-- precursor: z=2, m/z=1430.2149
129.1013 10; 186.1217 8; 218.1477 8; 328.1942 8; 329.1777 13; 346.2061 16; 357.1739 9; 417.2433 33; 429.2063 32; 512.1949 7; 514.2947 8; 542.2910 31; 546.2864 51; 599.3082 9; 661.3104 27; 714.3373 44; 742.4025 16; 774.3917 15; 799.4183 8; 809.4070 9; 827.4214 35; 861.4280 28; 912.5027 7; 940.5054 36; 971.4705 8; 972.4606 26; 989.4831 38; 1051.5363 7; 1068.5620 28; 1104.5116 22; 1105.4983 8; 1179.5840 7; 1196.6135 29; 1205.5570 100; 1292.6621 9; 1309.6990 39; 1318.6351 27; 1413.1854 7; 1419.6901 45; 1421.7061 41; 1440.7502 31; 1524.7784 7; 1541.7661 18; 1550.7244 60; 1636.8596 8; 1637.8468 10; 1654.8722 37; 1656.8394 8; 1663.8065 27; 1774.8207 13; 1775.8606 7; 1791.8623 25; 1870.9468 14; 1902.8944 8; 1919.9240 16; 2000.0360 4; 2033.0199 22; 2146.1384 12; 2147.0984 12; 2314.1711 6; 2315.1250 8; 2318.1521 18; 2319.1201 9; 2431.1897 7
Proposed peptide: GKQDIGDILQQIMTITDQSLDEAQAK, very high, 99%
Monoisotopic mass: 2858.4332 Da
Mass error: -6.3 ppm
Protein's organism: Homo sapiens
Measured neutral mass: 2858.415 Da
Matched peaks:
129.1013 y1-H2O
186.1217 b2
218.1477 y2
328.1942 y3-H2O
329.1777 y3-NH3
346.2061 y3
357.1739 internal QDI
417.2433 y4
429.2063 b4
514.2947 a5
542.2910 b5
546.2864 y5
599.3082 b6
661.3104 y6
714.3373 b7
774.3917 y7
809.4070 b8-H2O
827.4214 b8
861.4280 y8
940.5054 b9
971.4705 y9-H2O
972.4606 y9-NH3
989.4831 y9
1051.5363 b10-NH3
1068.5620 b10
1104.5116 y10
1179.5840 b11-NH3
1196.6135 b11
1205.5570 y11
1292.6621 b12-NH3
1309.6990 b12
1318.6351 y12
1419.6901 y13
1421.7061 precursor-NH3^2+
1440.7502 b13
1524.7784 b14-NH3
1550.7244 y14
1636.8596 b15-H2O
1637.8468 b15-NH3
1654.8722 b15
1663.8065 y15
1774.8207 y16-NH3
1791.8623 y16
1870.9468 b17
1902.8944 y17-NH3
1919.9240 y17
2033.0199 y18
2314.1711 b21
2318.1521 y21

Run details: In terms of species, the sample is from Homo sapiens. Cleaved with trypsin. Fragmentation | HCD.